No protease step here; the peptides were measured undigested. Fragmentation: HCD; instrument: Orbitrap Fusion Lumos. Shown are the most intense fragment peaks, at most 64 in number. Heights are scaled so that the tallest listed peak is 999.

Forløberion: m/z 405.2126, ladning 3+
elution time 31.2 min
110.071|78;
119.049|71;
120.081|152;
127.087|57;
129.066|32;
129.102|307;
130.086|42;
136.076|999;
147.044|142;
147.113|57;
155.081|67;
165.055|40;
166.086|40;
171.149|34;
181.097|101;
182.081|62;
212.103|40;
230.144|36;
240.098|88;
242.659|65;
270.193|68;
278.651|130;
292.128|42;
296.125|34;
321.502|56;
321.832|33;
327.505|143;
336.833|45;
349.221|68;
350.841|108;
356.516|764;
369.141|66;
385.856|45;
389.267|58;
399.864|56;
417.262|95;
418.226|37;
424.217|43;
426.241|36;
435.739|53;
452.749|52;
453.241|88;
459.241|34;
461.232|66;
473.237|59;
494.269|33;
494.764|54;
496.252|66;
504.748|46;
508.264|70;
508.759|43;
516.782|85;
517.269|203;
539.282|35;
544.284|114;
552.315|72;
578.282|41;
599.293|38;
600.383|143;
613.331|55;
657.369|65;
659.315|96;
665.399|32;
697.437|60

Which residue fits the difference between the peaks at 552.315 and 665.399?
Between the peaks lies a gap of 113.084, matching leucine or isoleucine (L/I), for which the residue mass is 113.084.

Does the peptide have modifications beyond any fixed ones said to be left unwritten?
No, nothing to report.

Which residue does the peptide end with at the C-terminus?
Y, tyrosine.

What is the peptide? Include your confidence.
YQQELKKNY - firm

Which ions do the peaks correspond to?
136.076 imm(Y), 182.081 y1, 292.128 b2, 296.125 y2, 424.217 y3, 452.749 y7-H2O(2+), 453.241 y7-NH3(2+), 508.264 b8-NH3(2+), 516.782 b8(2+), 517.269 y8-NH3(2+), 552.315 y4, 665.399 y5

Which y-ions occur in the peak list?
y1, y2, y3, y4 and y5.

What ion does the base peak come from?
Ion imm(Y) is the peak at m/z 136.076: the immonium ion of tyrosine.

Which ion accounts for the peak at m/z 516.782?
At m/z 516.782 the ion is b8(2+), which denotes the first 8 residues (YQQELKKN), charge 2+.

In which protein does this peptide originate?
Dedicator of cytokinesis protein 8 (DOCK8, Q8NF50), residues 2042 to 2050.